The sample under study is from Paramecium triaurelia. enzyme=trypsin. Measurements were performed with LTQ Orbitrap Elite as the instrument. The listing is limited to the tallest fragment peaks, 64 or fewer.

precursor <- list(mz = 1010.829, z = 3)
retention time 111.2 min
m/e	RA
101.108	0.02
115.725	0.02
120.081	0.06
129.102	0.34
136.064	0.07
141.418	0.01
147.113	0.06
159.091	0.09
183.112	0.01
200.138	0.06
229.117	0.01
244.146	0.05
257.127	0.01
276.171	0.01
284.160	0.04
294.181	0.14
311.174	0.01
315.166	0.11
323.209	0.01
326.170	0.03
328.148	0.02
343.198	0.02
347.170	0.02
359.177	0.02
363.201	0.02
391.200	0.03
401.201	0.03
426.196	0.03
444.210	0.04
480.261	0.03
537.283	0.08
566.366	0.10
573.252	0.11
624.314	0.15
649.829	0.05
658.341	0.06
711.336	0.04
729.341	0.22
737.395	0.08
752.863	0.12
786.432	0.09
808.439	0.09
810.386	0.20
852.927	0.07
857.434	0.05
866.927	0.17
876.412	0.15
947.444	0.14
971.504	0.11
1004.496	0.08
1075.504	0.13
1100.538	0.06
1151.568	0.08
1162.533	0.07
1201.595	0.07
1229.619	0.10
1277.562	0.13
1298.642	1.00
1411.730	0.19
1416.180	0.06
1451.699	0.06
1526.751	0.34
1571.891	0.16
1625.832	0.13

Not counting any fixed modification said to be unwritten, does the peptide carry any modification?
No modification to report.

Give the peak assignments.
147.113 y1
294.181 y2
480.261 y3
537.283 y4
624.314 y5
737.395 y6
808.439 y7
971.504 y8
1100.538 y9
1201.595 y10
1298.642 y11
649.829 y11++
1411.730 y12
1526.751 y13
1625.832 y14
1151.568 y20++
1229.619 y22++
1416.180 y25++
1451.699 y26++
200.138 b2
315.166 b3
444.210 b4
573.252 b5
729.341 b7
876.412 b8
947.444 b9
1075.504 b10
1162.533 b11
1277.562 b12
752.863 b14++
810.386 b15++
866.927 b16++
129.102 y1-H2O
276.171 y2-H2O
183.112 b2-NH3
426.196 b4-H2O
711.336 b7-H2O
101.108 a1
229.117 DL internal
326.170 DLP internal
328.148 PTE internal
343.198 DKV internal
347.170 FAQ internal
120.081 imm(F)
159.091 imm(W)

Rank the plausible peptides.
KADEEGVFAQSDKVDLPTEYAISGWFK [99%]

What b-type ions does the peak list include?
b2, b3, b4, b5, b7, b8, b9, b10, b11, b12, b14, b15 and b16.

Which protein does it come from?
Uncharacterized protein (POCTA_138.1.T0120057, A0A8S1SJP5, Paramecium octaurelia), residues 2209 to 2235 (not unique: other genes encoding it, 1).

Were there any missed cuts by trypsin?
2 skipped, after K1 and K13.

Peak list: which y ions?
y1, y2, y3, y4, y5, y6, y7, y8, y9, y10, y11, y12, y13, y14, y20, y22, y25 and y26.